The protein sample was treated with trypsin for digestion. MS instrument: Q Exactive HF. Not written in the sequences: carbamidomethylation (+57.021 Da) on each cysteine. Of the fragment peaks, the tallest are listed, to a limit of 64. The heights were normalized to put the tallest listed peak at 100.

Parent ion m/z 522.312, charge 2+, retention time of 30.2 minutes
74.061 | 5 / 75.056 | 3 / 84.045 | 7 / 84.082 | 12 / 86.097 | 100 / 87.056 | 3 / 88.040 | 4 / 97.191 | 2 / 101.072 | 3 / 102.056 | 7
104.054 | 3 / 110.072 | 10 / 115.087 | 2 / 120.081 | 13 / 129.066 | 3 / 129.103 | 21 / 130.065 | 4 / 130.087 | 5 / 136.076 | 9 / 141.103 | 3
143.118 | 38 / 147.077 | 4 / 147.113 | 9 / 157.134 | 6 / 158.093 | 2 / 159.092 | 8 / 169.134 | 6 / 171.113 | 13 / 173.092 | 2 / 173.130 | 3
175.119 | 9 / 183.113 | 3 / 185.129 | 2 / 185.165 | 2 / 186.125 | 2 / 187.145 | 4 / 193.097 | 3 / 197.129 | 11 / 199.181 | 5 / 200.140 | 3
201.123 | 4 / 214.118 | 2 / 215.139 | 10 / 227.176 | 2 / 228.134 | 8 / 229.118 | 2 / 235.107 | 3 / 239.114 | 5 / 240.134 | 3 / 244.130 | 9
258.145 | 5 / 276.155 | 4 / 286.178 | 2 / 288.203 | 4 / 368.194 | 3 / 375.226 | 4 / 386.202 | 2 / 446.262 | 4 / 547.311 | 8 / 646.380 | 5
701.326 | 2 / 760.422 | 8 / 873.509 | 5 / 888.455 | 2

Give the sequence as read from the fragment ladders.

From precursor m/z 522.312 and charge 2+, the neutral mass comes to 1042.609 Da.

For the y series, read from the C-terminus and start from water plus a proton (19.018):
y1 147.113: +128.095 = K
y2 276.155: +129.042 = E
y3 375.226: +99.071 = V
y4 446.262: +71.036 = A
y5 547.311: +101.049 = T
y6 646.380: +99.069 = V
y7 760.422: +114.042 = N
y8 873.509: +113.087 = L/I
From the end of the y ladder to the whole peptide (MH+): 170.11 = a gap (could be A + V, or G + L/I, in either order)

These singly charged ions give only part of the sequence: [170.11]LNVTAVEK. Mass does not tell L from I, so L stands for either.

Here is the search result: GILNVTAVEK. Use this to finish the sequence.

GI accounts for the 170.11 gap (calc. 170.106).
The whole peptide comes to 1042.602 Da, against 1042.609 measured.

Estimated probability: 99%
Matched peaks: y1 147.113 | y2 276.155 | y3 375.226 | y4 446.262 | y5 547.311 | y6 646.380 | y7 760.422 | y8 873.509 | b2 171.113 | y1-H2O 129.103 | y1-NH3 130.087 | y2-H2O 258.145 | a2 143.118 | TA internal 173.092 | VT-CO internal 173.130 | VT-H2O internal 183.113 | NV-CO internal 186.125 | IL-CO internal 199.181 | LN-CO internal 200.140 | VT internal 201.123 | NV internal 214.118 | IL internal 227.176 | LN internal 228.134 | VE internal 229.118 | NVTA internal 386.202 | immonium T 74.061 | immonium E-H2O 84.045 | immonium K-NH3 84.082 | immonium L/I 86.097 | immonium N 87.056 | immonium E 102.056